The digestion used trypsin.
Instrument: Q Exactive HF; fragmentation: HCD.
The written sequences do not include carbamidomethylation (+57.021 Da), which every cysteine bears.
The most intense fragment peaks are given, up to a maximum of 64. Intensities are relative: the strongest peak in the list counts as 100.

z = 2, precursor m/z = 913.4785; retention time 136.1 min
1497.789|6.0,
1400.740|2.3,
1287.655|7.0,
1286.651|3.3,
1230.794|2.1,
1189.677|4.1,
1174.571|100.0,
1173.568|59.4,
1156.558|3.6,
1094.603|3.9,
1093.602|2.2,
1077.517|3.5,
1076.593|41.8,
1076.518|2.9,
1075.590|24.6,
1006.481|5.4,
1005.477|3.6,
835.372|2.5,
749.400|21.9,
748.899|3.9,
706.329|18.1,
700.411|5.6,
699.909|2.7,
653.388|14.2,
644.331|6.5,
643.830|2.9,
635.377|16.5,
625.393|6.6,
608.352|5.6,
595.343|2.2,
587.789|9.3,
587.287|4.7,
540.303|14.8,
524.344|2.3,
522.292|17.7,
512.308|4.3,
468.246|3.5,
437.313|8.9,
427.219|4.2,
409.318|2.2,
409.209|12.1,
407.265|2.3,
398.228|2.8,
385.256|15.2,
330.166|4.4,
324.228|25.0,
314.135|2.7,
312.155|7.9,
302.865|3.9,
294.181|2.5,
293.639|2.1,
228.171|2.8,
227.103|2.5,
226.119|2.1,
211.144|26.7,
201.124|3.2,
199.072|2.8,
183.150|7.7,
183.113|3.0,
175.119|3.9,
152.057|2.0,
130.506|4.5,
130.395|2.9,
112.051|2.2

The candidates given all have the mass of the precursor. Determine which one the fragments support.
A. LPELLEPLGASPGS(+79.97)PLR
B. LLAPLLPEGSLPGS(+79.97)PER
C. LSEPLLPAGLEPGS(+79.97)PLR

Best fit: C
Ion matches (b and y): 4 for A, 2 for B and 16 for C.

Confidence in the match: very strong, 99%
Peaks accounted for: 175.12: y1, 385.26: y3, 706.33: y6, 835.37: y7, 1005.48: y9, 1076.52: y10, 1173.57: y11, 587.29: y11²⁺, 1286.65: y12, 643.83: y12²⁺, 748.90: y14²⁺, 201.12: b2, 330.17: b3, 427.22: b4, 540.30: b5, 653.39: b6, 608.35: y6-H3PO4, 1075.59: y11-H3PO4, 699.91: y14-H3PO4²⁺, 183.11: b2-H2O, 312.16: b3-H2O, 409.21: b4-H2O, 522.29: b5-H2O, 635.38: b6-H2O, 512.31: a5, 625.39: a6, 183.15: int PL-CO, 211.14: int PL, 226.12: int PAG, 227.10: int EP, 314.14: int SEP, 324.23: int PLL, 468.25: int PAGLE, 1077.52: y10+i